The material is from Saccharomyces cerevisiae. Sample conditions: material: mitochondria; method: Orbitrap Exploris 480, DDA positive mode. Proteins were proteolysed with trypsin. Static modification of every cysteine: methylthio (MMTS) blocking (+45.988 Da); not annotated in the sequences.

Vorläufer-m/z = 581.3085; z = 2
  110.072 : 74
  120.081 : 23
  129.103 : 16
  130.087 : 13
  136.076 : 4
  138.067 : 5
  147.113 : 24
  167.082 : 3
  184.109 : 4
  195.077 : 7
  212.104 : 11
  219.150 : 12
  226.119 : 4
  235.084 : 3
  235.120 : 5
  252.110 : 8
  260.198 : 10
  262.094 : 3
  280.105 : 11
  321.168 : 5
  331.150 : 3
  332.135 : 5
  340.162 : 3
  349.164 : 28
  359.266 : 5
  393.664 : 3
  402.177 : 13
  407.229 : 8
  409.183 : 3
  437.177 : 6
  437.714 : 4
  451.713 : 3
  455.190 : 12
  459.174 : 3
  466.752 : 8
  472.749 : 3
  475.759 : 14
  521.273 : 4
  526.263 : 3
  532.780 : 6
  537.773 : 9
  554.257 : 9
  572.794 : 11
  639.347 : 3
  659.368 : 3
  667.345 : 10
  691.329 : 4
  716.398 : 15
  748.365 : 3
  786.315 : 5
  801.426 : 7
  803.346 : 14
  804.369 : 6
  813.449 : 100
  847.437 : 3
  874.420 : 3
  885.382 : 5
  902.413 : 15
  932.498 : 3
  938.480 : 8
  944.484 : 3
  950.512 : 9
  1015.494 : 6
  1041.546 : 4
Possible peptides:
1) PNHPGGQDVIK (confidence 90%)
PTMs: none | Calculated monoisotopic mass: 1160.5938 Da | Error: +7.4 ppm | Matched intensity: 75% | Cleavages seen: 7 of 10 | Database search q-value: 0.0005 | Organism: Saccharomyces cerevisiae | Measured neutral mass: 1160.602 Da
Identified fragments:
813.449  y(8)
110.072  immonium H
349.164  b(3)
147.113  y(1)
129.103  y(1)-H2O
902.413  b(9)
716.398  y(7)
803.346  b(8)
475.759  y(9)²⁺
130.087  y(1)-NH3
402.177  b(8)²⁺
455.190  internal PGGQD
572.794  precursor-NH3²⁺
212.104  b(2)
260.198  y(2)
554.257  internal PGGQDV
950.512  y(9)
466.752  y(9)-H2O²⁺
407.229  y(8)²⁺
252.110  internal NH
195.077  b(2)-NH3
1015.494  b(10)
532.780  y(10)²⁺
885.382  b(9)-NH3
332.135  b(3)-NH3
235.120  internal HP
321.168  a(3)
359.266  y(3)
786.315  b(8)-NH3
184.109  a(2)
451.713  b(9)²⁺
932.498  y(9)-H2O
340.162  internal PGGQ
874.420  a(9)
393.664  b(8)-NH3²⁺
331.150  b(3)-H2O